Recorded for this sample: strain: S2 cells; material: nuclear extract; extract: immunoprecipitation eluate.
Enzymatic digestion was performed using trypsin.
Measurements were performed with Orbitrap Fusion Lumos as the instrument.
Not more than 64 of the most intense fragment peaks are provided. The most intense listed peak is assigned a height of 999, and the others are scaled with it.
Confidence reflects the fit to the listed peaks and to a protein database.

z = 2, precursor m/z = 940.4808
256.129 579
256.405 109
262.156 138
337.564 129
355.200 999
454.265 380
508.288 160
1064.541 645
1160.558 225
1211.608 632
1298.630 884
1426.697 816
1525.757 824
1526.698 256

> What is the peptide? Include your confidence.
[Acetyl]-AAAVVQSFGQEELFVSR
Certainty: 0.99
Other possibilities: none found

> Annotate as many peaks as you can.
- b4, 355.200
- y11, 1298.630
- y13, 1525.757
- y12, 1426.697
- y9, 1064.541
- y10, 1211.608
- b3, 256.129
- b5, 454.265
- y4, 508.288
- y2, 262.156